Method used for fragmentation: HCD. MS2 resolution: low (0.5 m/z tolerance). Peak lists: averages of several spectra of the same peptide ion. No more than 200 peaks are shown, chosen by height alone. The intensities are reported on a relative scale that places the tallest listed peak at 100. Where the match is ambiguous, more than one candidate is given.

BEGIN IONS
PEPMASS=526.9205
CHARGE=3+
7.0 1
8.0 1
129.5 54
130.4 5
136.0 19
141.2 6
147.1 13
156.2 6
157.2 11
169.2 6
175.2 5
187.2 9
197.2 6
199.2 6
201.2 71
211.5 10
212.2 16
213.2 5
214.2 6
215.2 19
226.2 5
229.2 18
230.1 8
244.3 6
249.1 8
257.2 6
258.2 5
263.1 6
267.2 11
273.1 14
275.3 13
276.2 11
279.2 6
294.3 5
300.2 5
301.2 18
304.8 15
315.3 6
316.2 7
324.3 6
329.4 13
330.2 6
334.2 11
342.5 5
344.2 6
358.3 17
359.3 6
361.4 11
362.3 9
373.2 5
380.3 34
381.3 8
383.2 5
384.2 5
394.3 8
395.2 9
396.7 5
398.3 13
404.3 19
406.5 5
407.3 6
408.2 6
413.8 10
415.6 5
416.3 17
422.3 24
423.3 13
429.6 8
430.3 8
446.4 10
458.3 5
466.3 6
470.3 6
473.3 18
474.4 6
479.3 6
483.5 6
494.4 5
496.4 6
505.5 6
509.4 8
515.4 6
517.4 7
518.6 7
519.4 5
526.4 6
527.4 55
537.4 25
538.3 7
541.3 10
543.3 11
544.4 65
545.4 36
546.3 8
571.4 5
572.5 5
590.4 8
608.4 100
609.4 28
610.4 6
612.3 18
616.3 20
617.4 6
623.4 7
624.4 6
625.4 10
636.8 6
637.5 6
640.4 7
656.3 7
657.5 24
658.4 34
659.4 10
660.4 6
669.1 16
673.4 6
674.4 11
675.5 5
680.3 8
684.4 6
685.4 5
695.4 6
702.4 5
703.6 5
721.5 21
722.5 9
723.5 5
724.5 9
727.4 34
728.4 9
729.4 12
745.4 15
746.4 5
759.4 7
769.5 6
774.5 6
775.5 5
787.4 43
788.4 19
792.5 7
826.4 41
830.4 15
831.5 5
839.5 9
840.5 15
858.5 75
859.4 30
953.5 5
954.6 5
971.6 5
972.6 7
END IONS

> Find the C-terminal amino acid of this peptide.
Lysine, K.

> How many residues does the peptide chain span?
It has 13 residues.

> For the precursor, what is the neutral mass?
(m/z − 1.00728) × 3 = 1577.740 Da.

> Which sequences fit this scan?
LEHYDEAIADM[+15.9949]KK
Confidence: 0.99

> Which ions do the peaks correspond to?
y_1	147.1
a_2	215.2
y_2	275.3
y_5++	304.8
y_6++	361.4
b_3	380.3
b_3 iso1	381.3
b_6++	394.3
y_3-H2O	404.3
y_3	422.3
y_4	537.4
y_4 iso1	538.3
b_4	543.3
y_5-H2O	590.4
y_5	608.4
y_5 iso1	609.4
b_5-H2O	640.4
b_5	658.4
b_5 iso1	659.4
y_11++	669.1
y_6	721.5
y_6 iso1	722.5
b_6	787.4
b_6 iso1	788.4
y_7	792.5
b_7-H2O	840.5
b_7	858.5
b_7 iso1	859.4
b_8	971.6